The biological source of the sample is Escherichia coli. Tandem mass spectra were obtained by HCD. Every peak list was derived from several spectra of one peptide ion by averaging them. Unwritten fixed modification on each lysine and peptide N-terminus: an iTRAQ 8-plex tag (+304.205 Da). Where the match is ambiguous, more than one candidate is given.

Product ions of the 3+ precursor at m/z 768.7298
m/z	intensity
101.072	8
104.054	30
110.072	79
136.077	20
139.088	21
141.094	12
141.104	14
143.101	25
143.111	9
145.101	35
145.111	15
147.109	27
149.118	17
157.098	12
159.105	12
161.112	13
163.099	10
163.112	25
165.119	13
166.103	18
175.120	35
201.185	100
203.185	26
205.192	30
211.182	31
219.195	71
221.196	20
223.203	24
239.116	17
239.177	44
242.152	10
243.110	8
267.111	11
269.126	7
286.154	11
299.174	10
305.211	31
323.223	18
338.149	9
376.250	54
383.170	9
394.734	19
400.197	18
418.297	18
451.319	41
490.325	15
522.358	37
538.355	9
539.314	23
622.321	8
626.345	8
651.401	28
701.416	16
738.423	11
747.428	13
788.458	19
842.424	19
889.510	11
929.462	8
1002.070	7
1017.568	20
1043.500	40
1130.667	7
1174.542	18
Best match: AYSTDSNMLGATHEAK
Certainty: 99%
Competing matches: none
Modifications: only the fixed ones | Cleavages seen: 13 of 15 | Species: Escherichia coli
Fragment ions:
  104.054 imm M
  110.072 imm H
  136.077 imm Y
  242.152 int. LGA
  305.211 cleaved tag
  338.149 int. HEA
  376.250 b1
  394.734 y4 2+
  451.319 y1
  522.358 y2
  539.314 b2
  626.345 b3
  651.401 y3
  788.458 y4
  842.424 b5
  889.510 y5
  929.462 b6
  1017.568 y7
  1043.500 b7
  1174.542 b8